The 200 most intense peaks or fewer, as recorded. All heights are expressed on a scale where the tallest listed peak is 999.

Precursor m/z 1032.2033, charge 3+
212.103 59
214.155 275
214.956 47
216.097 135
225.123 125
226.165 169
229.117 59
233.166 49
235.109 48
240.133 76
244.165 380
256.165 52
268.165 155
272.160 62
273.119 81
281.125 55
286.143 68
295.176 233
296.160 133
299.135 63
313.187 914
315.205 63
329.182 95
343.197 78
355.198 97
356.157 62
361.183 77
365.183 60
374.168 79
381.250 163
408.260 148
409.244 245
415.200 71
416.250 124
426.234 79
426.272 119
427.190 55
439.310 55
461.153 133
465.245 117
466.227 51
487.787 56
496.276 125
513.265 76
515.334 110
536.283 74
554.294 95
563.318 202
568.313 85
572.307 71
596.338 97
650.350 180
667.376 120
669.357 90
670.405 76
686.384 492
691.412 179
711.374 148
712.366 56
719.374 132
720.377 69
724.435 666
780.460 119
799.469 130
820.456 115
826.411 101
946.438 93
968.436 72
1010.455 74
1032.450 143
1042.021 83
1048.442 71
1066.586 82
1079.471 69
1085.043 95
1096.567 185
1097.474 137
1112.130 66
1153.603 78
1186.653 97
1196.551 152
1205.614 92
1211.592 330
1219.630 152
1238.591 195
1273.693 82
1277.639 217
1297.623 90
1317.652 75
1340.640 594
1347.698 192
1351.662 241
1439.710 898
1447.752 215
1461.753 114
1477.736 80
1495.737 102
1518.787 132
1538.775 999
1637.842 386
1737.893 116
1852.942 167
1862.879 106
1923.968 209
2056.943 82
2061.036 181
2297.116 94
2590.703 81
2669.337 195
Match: QLAISTALQSASANTVVVEDFEEKFTAPK
Chance of being right: 99%
Mods: none | Formula: C137H220N34O47 | Theoretical neutral mass: 3093.5870 Da | Explained intensity: 51% | Backbone bonds with an ion: 19 of 28 | Precursor neutral mass: 3093.588 Da | Residues the ladder does not order: Q1-A3, S5-A7, S10-S12, N14-T15, F21-E22, P28-K29
Fragment matches:
| m/z | ion |
|---|---|
| 214.155 | a2 |
| 216.097 | internal QS |
| 225.123 | b2-17 |
| 229.117 | internal VE |
| 244.165 | y2 |
| 272.160 | internal AIS |
| 273.119 | internal SAN |
| 295.176 | b3-18 |
| 296.160 | b3-17 |
| 313.187 | b3 |
| 315.205 | y3 |
| 329.182 | internal LQS |
| 374.168 | internal QSAS |
| 408.260 | b4-18 |
| 409.244 | b4-17 |
| 416.250 | y4 |
| 426.272 | b4 |
| 496.276 | b5-17 |
| 563.318 | y5 |
| 596.338 | b6-18 |
| 667.376 | b7-18 |
| 691.412 | y6 |
| 780.460 | b8-18 |
| 820.456 | y7 |
| 1066.586 | b11-18 |
| 1085.043 | y20^2 |
| 1096.567 | y9 |
| 1205.614 | y22^2 |
| 1211.592 | y10 |
| 1340.640 | y11 |
| 1439.710 | y12 |
| 1538.775 | y13 |
| 1637.842 | y14 |
| 1852.942 | y16 |
| 1923.968 | y17 |
| 2297.116 | y21 |
| 2669.337 | y25 |

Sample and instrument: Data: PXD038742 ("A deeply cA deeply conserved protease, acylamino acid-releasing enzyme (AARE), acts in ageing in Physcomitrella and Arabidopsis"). Sample conditions: organism: Physcomitrella patens. The digest was prepared with trypsin. Spectrometer: Q Exactive.